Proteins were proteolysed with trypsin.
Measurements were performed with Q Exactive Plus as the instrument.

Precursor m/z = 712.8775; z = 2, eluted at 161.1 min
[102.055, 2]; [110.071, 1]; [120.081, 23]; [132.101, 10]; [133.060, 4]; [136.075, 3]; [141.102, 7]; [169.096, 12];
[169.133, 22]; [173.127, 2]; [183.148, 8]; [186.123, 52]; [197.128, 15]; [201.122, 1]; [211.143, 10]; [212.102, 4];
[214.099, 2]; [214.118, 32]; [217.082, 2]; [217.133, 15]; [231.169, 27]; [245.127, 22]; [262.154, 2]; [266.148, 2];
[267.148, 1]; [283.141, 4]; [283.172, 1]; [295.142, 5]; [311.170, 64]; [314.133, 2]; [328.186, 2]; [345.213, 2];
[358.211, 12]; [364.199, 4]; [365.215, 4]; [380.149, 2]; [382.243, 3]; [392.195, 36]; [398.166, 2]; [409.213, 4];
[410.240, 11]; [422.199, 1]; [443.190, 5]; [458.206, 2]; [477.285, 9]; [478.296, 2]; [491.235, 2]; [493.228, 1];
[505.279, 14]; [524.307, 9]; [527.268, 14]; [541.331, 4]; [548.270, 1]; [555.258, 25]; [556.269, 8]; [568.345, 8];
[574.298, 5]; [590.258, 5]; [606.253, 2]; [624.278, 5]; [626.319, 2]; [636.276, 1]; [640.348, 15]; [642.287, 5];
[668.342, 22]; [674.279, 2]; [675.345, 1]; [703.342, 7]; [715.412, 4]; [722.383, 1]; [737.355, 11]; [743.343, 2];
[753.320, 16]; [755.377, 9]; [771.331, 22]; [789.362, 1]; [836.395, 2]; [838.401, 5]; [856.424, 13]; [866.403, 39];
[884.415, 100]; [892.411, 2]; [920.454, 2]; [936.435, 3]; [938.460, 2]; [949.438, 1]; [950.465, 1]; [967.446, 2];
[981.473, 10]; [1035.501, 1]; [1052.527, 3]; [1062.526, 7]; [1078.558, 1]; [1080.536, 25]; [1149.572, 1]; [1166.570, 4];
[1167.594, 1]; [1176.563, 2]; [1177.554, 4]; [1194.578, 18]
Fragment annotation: y1 (132.101), y2 (231.169), y3 (345.213), y5 (541.331), b2 (211.143), b3 (358.211), b4 (505.279), b5 (668.342), b6 (755.377), b7 (884.415), b8 (981.473), b9 (1080.536), b10 (1194.578), y3-NH3 (328.186), y5-NH3 (524.307), b7-H2O (866.403), b9-H2O (1062.526), b10-H2O (1176.563), b10-NH3 (1177.554), a2 (183.148), a4 (477.285), a5 (640.348), a7 (856.424), int. PVN (311.170), int. SEP (314.133), int. PFF (392.195), int. PVNV (410.240), int. FFY (458.206), int. PFFY (555.258), int. PFFYS (642.287), int. PFFYSE (771.331), E immonium (102.055), F immonium (120.081), Y immonium (136.075)
Candidates, best first:
- LPFFYSEPVNVL (0.98)
PTMs: none
Molecular formula: C71H101N13O18
Monoisotopic mass: 1423.7388 Da
Precursor error: +1.2 ppm
Matched intensity: 61%
Residues whose order the peaks leave open: L1-P2